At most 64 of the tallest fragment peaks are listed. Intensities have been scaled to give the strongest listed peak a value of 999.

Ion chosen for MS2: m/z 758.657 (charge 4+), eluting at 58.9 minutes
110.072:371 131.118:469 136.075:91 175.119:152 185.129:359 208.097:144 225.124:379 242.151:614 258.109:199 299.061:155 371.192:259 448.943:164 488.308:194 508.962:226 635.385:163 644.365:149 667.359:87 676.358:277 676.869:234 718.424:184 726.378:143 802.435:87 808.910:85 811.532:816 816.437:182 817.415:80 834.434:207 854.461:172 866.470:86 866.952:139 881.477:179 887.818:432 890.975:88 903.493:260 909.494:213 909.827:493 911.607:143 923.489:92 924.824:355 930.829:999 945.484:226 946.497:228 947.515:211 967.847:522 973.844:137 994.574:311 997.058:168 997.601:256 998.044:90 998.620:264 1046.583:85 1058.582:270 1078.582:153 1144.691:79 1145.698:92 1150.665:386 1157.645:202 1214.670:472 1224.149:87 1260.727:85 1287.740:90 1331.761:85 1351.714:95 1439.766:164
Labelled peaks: y1 +R (175.12), y5 (635.39), y7 +YM(ox) (945.48), y8 +L (1058.58), y9 +V (1157.65), y10 +G (1214.67), y11 +H (1351.71), y11++ (676.36), y15++ (834.43), y16++ +L (890.98), y17++ +L (947.52), y18++ +V (997.06), y19++ +Y (1078.58), y22++ +GPH (1224.15), y22+++ (816.44), y24+++ +TL (887.82), y25+++ +E (930.83), b2 +LQ (242.15), b3 +E (371.19), b17++ (909.49), y6-CH4SO (718.42), y8-CH4SO (994.57), y10-CH4SO (1150.67), y11-CH4SO++ (644.37), y11-H2O++ (667.36), y15-CH4SO++ (802.44), y19-CH4SO++ (1046.58), b2-NH3 (225.12), int QE (258.11), H immonium (110.07), Y immonium (136.08)
Peptide candidates:
* LQETLGPHYVLLSSAAHGVLYM(ox)SLFIR [0.99]
Modified residues: oxidation on M22
Molecular formula: C140H219N35O38S
Precursor neutral mass: 3030.599 Da
Order not shown by the fragments: L1-Q2, T4-L5, G6-H8, S13-A16, Y21-M22, S23-I26

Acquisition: In terms of species, the sample is from Homo sapiens. Protease for the digest: trypsin. Dissociation method: HCD.